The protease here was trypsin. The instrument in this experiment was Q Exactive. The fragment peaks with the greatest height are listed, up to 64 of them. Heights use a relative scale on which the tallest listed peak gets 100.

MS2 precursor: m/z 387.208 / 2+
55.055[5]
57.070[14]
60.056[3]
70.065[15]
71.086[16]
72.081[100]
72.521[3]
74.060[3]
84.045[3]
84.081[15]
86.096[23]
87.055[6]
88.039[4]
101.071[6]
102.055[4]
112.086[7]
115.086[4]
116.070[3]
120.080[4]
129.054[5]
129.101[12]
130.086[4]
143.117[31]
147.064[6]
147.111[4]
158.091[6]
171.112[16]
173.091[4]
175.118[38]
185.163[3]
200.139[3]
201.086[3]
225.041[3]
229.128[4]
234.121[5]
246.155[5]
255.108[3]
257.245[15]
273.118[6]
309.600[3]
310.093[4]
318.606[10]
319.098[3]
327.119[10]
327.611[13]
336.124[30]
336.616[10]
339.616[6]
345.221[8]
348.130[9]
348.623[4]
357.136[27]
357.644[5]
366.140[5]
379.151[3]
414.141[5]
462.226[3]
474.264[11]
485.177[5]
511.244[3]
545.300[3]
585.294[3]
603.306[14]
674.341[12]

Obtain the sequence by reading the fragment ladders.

The precursor ion at m/z 387.208 carries charge 2+, so its neutral mass is 772.401 Da.

y-ion series, C-terminus onward, starting at 19.018 (water plus a proton):
y1 175.118: +156.100 = R
y2 246.155: +71.037 = A
y3 345.221: +99.066 = V
y4 474.264: +129.043 = E
y5 603.306: +129.042 = E
y6 674.341: +71.035 = A
Gap between the last y ion and the whole peptide (MH+): 99.07 = V

The peptide that matches is VAEEVAR, with a calculated mass of 772.408 Da.

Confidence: confident
Peak assignments: 72.081 -> imm. V | 84.045 -> imm. E-18 | 102.055 -> imm. E | 112.086 -> imm. R-17 | 143.117 -> a(2) | 158.091 -> y(1)-17 | 171.112 -> b(2) | 175.118 -> y(1) | 229.128 -> y(2)-17 | 246.155 -> y(2) | 345.221 -> y(3) | 474.264 -> y(4) | 585.294 -> y(5)-18 | 603.306 -> y(5) | 674.341 -> y(6)